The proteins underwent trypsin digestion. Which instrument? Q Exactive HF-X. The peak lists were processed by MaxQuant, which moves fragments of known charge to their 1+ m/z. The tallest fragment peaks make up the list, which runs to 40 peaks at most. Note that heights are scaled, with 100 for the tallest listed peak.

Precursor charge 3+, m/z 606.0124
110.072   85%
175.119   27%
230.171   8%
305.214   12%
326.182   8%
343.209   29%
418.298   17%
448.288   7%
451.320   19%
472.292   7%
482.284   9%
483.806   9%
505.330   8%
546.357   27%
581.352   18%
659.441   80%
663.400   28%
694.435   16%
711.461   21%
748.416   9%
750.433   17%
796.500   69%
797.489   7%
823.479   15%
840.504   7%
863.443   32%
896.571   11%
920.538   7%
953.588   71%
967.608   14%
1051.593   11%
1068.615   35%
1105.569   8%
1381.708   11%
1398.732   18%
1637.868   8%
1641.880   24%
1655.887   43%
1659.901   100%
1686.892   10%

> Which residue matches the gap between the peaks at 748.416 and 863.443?
The step is 115.027; aspartate (D) has residue mass 115.027 and matches it.

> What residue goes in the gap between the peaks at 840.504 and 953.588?
Taking the difference yields 113.084, in agreement with leucine or isoleucine (L/I), residue mass 113.084.

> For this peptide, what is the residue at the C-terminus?
Arginine (R).

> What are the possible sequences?
(tmtpro)-LSQDDLEIVRPAR
Confidence: high
Competing matches: none

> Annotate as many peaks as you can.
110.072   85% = ?
175.119   27% = y1
230.171   8% = ?
305.214   12% = cleaved tag
326.182   8% = y3-17
343.209   29% = y3
418.298   17% = b1
448.288   7% = ?
451.320   19% = ?
472.292   7% = ?
482.284   9% = y4-17
483.806   9% = ?
505.330   8% = b2
546.357   27% = ?
581.352   18% = y5-17
659.441   80% = ?
663.400   28% = ?
694.435   16% = y6-17
711.461   21% = y6
748.416   9% = b4
750.433   17% = ?
796.500   69% = ?
797.489   7% = ?
823.479   15% = y7-17
840.504   7% = y7
863.443   32% = b5
896.571   11% = ?
920.538   7% = ?
953.588   71% = y8
967.608   14% = ?
1051.593   11% = y9-17
1068.615   35% = y9
1105.569   8% = b7
1381.708   11% = y12-17
1398.732   18% = y12
1637.868   8% = ?
1641.880   24% = ?
1655.887   43% = ?
1659.901   100% = ?
1686.892   10% = ?

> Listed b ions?
b1, b2, b4, b5 and b7.

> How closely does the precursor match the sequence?
The expected m/z is 606.0131, making the error -1.2 ppm.